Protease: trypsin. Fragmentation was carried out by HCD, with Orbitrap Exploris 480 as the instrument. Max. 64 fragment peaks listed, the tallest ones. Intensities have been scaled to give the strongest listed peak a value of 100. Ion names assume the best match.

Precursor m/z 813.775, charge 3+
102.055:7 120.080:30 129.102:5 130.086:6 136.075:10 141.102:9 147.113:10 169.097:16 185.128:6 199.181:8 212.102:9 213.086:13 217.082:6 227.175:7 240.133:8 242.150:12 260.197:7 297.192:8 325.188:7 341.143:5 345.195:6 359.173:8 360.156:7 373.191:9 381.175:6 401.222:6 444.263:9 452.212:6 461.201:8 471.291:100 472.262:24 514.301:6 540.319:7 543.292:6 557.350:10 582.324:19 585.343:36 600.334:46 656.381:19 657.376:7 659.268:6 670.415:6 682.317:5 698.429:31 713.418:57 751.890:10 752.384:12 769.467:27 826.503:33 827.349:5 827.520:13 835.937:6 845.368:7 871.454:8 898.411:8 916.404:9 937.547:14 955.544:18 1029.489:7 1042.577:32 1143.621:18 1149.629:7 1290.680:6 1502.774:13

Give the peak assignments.
y(1): 147.113
y(2): 260.197
y(4): 471.291
y(5): 600.334
y(6): 713.418
y(7): 826.503
y(8): 955.544
y(9): 1042.577
y(10): 1143.621
y(13): 1502.774
y(13)^2+: 751.890
y(15)^2+: 835.937
y(16)^2+: 871.454
b(2): 185.128
b(3): 242.150
b(4): 373.191
b(5): 472.262
b(6): 585.343
b(7): 698.429
b(8): 769.467
b(10): 937.547
b(12): 1149.629
y(1)-H2O: 129.102
y(1)-NH3: 130.086
y(5)-H2O: 582.324
a(4): 345.195
a(5): 444.263
a(6): 557.350
int(AP-CO): 141.102
int(AP): 169.097
int(LI-CO): 199.181
int(PN): 212.102
int(PD): 213.086
int(SE): 217.082
int(LI): 227.175
int(APA): 240.133
int(PNL): 325.188
int(EPN): 341.143
int(AGMV): 359.173
int(PDF): 360.156
int(PAPD): 381.175
int(GMVL): 401.222
int(PDFT): 461.201
E immonium: 102.055
F immonium: 120.080

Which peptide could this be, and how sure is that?
LAGMVLIAPAPDFTSELIEPNLK
Match probability: 99%

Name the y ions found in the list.
y1, y2, y4, y5, y6, y7, y8, y9, y10, y13, y15 and y16.

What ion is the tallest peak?
The ion y(4) gives the peak at m/z 471.291; it corresponds to the last 4 residues (PNLK), charge 1+.

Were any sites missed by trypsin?
Missed sites: 0.

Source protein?
Palmitoyl-protein thioesterase ABHD10, mitochondrial (RL0265, Q1MMP7, Rhizobium johnstonii), residues 135 to 157; number of other genes with the same peptide: 11.